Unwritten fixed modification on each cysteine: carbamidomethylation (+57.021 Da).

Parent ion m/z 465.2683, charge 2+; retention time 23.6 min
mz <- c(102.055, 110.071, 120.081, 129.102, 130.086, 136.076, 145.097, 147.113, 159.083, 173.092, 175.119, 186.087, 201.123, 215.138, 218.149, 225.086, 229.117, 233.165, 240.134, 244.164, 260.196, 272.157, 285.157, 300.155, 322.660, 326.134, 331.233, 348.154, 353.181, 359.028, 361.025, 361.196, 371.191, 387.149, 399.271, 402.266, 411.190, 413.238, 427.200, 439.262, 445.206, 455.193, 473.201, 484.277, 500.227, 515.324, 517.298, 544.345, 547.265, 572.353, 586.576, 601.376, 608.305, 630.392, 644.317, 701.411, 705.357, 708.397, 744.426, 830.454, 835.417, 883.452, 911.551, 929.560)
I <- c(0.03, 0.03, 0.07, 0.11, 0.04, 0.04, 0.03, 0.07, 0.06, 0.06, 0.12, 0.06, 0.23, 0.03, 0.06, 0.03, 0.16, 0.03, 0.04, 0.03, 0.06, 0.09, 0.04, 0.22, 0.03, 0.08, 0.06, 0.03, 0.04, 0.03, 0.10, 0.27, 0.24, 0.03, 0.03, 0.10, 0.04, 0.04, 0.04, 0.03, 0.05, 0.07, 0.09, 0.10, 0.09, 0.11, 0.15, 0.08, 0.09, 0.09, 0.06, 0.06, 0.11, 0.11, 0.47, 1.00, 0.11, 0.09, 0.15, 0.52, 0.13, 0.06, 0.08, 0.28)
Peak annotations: y7 (701.41), y8 (830.45), int(ALDA) (371.19), a2 (201.12), b3 (300.16), b2 (229.12), y5 (517.30), y1-H2O (129.10), y4 (402.27), a3 (272.16), y1 (147.11), y2 (218.15), y3 (331.23), b4 (413.24), y1-NH3 (130.09), Imm-E (102.06)
Likeliest peptide: VEALDALAK 0.99
Elemental formula: C41H72N10O14
Calculated mass: 928.5229 Da
Backbone bonds with an ion: 8 of 8
From protein: protein disulfide-isomerase (CHLRE_01g033550v5, A8HQT1)
Residues: 156-164
Taxon: Chlamydomonas reinhardtii
Measured neutral mass: 928.522 Da

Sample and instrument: Source species: Chlamydomonas reinhardtii. Sample details: material: cells, membrane-enriched pellet; treatment: control (UV-B blocked); time: 16 h; medium: High Salt Medium. Peptides were generated by digestion with trypsin. Data were collected on Q Exactive HF.